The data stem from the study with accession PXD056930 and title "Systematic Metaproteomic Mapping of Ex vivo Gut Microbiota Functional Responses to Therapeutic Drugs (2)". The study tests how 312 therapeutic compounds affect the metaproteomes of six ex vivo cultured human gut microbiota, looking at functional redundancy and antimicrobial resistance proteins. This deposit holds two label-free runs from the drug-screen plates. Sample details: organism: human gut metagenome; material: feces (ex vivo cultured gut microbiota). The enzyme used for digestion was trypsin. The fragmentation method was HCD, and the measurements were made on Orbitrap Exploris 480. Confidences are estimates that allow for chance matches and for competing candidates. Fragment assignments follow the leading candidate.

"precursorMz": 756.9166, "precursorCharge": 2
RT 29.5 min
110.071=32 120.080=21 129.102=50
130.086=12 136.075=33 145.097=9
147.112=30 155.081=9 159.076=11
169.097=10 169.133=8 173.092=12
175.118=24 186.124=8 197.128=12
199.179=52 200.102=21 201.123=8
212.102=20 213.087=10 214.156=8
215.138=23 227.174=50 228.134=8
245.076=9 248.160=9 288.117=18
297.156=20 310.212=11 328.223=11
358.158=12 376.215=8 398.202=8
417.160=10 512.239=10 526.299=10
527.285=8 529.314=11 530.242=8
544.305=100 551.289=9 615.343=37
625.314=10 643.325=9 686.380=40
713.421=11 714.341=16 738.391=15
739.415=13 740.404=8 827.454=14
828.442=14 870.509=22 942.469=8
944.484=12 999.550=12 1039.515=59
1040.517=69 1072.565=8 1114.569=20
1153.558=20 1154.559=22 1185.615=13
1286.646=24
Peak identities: 147.112 = y1 +K, 248.160 = y2 +T, 376.215 = y3 +Q, 544.305 = y5 +PA, 615.343 = y6 +A, 686.380 = y7 +A, 870.509 = y9 +LA, 999.550 = y10 +E, 1114.569 = y11 +D, 1185.615 = y12 +A, 1286.646 = y13 +T, 227.174 = b2 +LL, 328.223 = b3 +T, 643.325 = b6 +ADE, 827.454 = b8 +LA, 129.102 = y1-H2O, 130.086 = y1-NH3, 526.299 = y5-H2O, 527.285 = y5-NH3, 739.415 = y8-H2O, 740.404 = y8-NH3, 310.212 = b3-H2O, 625.314 = b6-H2O, 738.391 = b7-H2O, 199.179 = a2, 145.097 = internal TA-CO, 155.081 = internal TA-H2O, 169.097 = internal AP, 173.092 = internal TA, 197.128 = internal LT-H2O, 200.102 = internal AQ, 215.138 = internal LT, 245.076 = internal DE, 288.117 = internal TAD, 297.156 = internal PAQ, 358.158 = internal DEL, 398.202 = internal PAQT, 417.160 = internal TADE
Call: LLTADELAAAPAQTK
Chance of being right: 0.99
Modified residues: none | Formula: C66H113N17O23 | Matched intensity: 62% | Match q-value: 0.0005 | Neutral mass: 1511.819 Da | Residues the ladder does not order: L7-A8, P11-A12